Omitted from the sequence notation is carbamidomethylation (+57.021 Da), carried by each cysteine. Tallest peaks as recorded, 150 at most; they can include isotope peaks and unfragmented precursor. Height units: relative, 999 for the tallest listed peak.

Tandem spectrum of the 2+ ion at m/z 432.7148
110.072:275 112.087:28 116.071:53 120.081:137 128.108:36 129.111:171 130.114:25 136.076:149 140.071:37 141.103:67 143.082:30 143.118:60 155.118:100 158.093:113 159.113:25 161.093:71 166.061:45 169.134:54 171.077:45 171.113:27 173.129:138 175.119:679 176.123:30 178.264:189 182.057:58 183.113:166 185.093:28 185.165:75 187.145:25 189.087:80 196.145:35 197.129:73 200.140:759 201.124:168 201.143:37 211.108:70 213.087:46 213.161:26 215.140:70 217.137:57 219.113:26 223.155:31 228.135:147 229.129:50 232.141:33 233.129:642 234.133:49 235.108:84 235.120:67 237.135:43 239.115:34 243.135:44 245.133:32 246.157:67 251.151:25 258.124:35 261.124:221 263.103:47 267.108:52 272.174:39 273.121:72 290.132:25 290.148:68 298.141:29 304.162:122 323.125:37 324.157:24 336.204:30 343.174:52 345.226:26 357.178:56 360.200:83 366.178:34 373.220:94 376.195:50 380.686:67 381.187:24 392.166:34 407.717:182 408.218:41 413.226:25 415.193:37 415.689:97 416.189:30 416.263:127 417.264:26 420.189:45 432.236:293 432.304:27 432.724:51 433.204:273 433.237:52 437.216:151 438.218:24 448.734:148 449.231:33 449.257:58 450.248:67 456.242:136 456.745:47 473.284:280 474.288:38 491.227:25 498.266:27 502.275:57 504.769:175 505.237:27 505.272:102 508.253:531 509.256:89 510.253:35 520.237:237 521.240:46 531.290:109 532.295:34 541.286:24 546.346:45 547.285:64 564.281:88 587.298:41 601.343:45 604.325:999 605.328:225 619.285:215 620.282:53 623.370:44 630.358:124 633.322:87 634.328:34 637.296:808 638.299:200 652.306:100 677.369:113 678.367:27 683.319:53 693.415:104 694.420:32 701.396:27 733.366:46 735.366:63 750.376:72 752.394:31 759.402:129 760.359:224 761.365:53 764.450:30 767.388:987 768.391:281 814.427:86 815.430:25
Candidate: NLEAFDR - 99%
Modifications: none
Molecular formula: C37H57N11O13
Theoretical neutral mass: 863.4137 Da
Matched intensity: 27%
Backbone bonds with an ion: 6 of 6
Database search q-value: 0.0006
Organism: Rhizobium etli
Neutral mass: 863.415 Da
Stretches of unproven order: none
Identified fragments: 112.087 (R-NH3 immonium), 120.081 (F immonium), 158.093 (y1-NH3), 175.119 (y1), 176.123 (y1 M+1), 200.140 (a2), 201.143 (a2 M+1), 211.108 (b2-NH3), 228.135 (b2), 273.121 (y2-NH3), 290.148 (y2), 357.178 (b3), 420.189 (y3-NH3), 437.216 (y3), 438.218 (y3 M+1), 491.227 (y4-NH3), 508.253 (y4), 509.256 (y4 M+1), 619.285 (y5-H2O), 637.296 (y5), 638.299 (y5 M+1), 750.376 (y6)

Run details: The sample analysed here came from Rhizobium etli CFN 42. Conditions of this sample: strain: CFN42; material: free-living cells; setting: free-living culture; time: 6 h growth; medium: minimal medium with ammonium chloride and succinate. Enzyme used for proteolysis: trypsin. Mass spectrometer: LTQ. Fragmentation method: HCD.